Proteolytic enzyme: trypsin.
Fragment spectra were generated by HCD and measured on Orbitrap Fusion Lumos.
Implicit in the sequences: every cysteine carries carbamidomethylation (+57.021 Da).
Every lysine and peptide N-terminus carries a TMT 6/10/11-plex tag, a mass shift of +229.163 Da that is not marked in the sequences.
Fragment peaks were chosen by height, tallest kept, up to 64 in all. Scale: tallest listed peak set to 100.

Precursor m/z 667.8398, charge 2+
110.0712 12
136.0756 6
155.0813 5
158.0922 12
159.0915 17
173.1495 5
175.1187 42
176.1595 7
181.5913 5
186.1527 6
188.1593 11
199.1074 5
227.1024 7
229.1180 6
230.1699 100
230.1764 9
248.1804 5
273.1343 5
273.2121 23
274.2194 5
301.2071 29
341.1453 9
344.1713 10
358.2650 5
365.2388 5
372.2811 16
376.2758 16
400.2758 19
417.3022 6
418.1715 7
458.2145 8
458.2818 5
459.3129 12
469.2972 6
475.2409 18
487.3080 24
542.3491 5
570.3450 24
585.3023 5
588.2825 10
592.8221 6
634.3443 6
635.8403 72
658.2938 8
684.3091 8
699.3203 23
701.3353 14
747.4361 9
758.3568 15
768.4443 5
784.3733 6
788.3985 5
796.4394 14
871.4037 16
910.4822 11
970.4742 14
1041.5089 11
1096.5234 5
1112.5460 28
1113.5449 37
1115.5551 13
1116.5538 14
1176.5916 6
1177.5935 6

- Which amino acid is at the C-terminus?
  R, that is, arginine.

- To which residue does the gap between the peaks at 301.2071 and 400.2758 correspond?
  Difference 99.0687, in line with valine (V) (residue mass 99.0684).

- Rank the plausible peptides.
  {"AVSM[Oxidation]PENWR": "secure, 99%"}

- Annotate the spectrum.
  230.1699 [intact tag], 635.8403 [parent-CH4SO++], 175.1187 [y1], 301.2071 [b1], 487.3080 [b3], 570.3450 [b4-CH4SO], 273.2121 [a1], 400.2758 [b2], 475.2409 [y3], 159.0915 [immonium W], 372.2811 [a2], 871.4037 [y7-CH4SO], 796.4394 [b6-CH4SO], 701.3353 [y5], 970.4742 [y8-CH4SO], 459.3129 [a3], 158.0922 [y1-NH3], 910.4822 [b7-CH4SO], 344.1713 [y2-NH3], 341.1453 [internal PEN], 684.3091 [y5-NH3], 458.2145 [y3-NH3], 634.3443 [b4], 784.3733 [y6-CH4SO], 469.2972 [b3-H2O]

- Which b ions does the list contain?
  b1, b2, b3 and b4.